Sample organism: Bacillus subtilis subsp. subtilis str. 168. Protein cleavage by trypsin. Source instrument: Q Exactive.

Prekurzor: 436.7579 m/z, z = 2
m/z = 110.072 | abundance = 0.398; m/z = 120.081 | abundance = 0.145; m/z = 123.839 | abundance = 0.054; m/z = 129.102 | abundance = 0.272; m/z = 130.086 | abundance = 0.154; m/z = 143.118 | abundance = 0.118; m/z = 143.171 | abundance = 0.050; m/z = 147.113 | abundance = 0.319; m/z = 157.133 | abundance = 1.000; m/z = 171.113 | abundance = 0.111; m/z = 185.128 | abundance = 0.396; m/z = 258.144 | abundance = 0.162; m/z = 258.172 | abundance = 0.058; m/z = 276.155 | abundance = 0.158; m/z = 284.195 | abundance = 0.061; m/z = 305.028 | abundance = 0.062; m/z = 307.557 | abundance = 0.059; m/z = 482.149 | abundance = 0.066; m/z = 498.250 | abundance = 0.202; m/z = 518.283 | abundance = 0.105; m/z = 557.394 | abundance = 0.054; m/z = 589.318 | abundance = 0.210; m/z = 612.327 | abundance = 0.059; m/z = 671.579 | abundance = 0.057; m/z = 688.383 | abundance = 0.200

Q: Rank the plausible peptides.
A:
- ALVALEEK [99%]

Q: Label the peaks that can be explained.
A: y1 at 147.11; y2 at 276.16; y4 at 518.28; y5 at 589.32; y6 at 688.38; b2 at 185.13; b3 at 284.20; y1-H2O at 129.10; y1-NH3 at 130.09; y2-H2O at 258.14; a2 at 157.13; int(VA-CO) at 143.12; int(VA) at 171.11

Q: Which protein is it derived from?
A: Ribonuclease R (rnr, O32231), residues 45 to 52.

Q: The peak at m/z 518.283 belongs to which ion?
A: m/z 518.283 represents y4, namely the last 4 residues (LEEK), charge 1+.

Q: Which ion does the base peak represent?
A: The ion a2 gives the peak at m/z 157.133; it corresponds to the first 2 residues (AL), charge 1+, minus CO.